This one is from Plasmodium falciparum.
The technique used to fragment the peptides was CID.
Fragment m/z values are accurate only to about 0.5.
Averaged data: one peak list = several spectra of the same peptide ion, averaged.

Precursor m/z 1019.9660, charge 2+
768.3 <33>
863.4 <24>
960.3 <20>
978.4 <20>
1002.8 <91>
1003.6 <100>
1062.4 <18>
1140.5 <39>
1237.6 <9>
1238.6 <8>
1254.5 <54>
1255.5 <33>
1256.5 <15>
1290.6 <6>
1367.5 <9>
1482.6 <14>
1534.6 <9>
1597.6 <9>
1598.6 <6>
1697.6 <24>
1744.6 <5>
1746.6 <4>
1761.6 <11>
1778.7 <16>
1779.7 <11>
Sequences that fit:
#1 NNITDNLNYNNNM(+15.99)NINK - near certain, 99%
PTMs: oxidation on M13; Monoisotopic mass: 2037.9174 Da; Explained intensity: 55%; Bond coverage: 8 of 16
Explained peaks: b7-NH3 = 768.3, y7 = 863.4, y8-NH3 = 960.3, b9 = 1062.4, y9 = 1140.5, y10-NH3 = 1237.6, y10-NH3 M+1 = 1238.6, y10 = 1254.5, y10 M+1 = 1255.5, b11 = 1290.6, y11 = 1367.5, b13-NH3 = 1534.6, y14 = 1697.6, b15-NH3 = 1761.6, b15 = 1778.7, b15 M+1 = 1779.7